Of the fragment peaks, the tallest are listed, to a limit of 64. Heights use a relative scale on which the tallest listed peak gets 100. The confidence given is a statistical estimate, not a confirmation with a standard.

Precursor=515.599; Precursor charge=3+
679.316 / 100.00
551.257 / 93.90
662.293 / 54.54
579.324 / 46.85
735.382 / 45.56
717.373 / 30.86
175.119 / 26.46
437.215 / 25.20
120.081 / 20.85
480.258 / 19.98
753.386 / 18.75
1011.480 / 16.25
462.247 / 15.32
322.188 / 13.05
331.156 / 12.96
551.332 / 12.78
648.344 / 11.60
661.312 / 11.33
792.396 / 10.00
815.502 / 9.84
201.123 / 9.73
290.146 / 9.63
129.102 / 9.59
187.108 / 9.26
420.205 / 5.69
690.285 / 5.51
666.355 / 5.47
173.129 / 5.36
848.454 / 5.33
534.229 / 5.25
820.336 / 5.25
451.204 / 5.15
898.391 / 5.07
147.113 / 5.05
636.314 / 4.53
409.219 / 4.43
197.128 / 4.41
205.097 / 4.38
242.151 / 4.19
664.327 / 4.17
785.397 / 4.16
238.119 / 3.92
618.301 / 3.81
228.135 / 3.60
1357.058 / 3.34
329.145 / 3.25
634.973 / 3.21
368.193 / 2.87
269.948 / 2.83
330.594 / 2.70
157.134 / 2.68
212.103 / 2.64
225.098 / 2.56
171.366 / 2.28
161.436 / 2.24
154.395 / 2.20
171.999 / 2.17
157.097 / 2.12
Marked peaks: y1 at 175.119, y2 at 290.146, y3 at 437.215, y4 at 551.257, y5 at 679.316, y6 at 792.396, b3 at 322.188, b4 at 409.219, b5 at 480.258, b6 at 579.324, b7 at 666.355, b8 at 753.386, y4-NH3 at 534.229, y5-H2O at 661.312, y5-NH3 at 662.293, y5-H2O++ at 331.156, b5-H2O at 462.247, b7-H2O at 648.344, b8-H2O at 735.382, b8-H2O++ at 368.193, b9-H2O at 848.454, a2 at 157.134, a6 at 551.332, int(SL-CO) at 173.129, int(VS) at 187.108, int(SL) at 201.123, int(HS) at 225.098, int(LQ) at 242.151, imm F at 120.081
Best hit: ALHSAVSSLQNFDR - 99%
Modified residues: none
Elemental formula: C66H105N21O22
Theoretical neutral mass: 1543.7743 Da
Explained intensity: 79%
Cleavages seen: 11 of 13
Observed mass: 1543.775 Da
Order taken from the database: A1-H3

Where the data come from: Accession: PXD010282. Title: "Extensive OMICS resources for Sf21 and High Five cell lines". The study's record names Spodoptera frugiperda and Trichoplusia ni. The protease here was trypsin. Fragments with a clear isotope pattern were recalculated as singly charged ions.